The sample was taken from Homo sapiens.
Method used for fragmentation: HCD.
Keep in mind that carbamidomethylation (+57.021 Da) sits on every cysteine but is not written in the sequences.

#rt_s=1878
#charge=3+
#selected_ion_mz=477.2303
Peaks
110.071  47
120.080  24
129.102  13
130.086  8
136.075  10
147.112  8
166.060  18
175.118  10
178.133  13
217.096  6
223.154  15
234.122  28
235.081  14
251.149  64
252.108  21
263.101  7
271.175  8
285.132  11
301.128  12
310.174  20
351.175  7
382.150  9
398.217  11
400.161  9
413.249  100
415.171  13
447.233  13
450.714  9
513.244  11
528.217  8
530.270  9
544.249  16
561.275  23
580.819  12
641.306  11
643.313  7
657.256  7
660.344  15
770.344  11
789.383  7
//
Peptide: LHFDQEVNHYK - confident, 99%
Calculated mass: 1428.6786 Da
Precursor mass error: -6.7 ppm
Intensity explained: 65%
Backbone bonds with an ion: 9 of 10
Species: Homo sapiens
Observed mass: 1428.669 Da
Residues the ladder does not order: L1-H2
Fragment matches:
110.071	immonium H
120.080	immonium F
129.102	y1-H2O
130.086	y1-NH3
136.075	immonium Y
147.112	y1
223.154	a2
251.149	b2
252.108	NH internal
263.101	FD internal
285.132	HF internal
301.128	HY internal
310.174	y2
351.175	VNH internal
398.217	b3
400.161	HFD internal
415.171	NHY internal
447.233	y3
450.714	y7-NH3++
513.244	b4
528.217	HFDQ internal
544.249	y4-NH3
561.275	y4
641.306	b5
643.313	y5-NH3
660.344	y5
770.344	b6
789.383	y6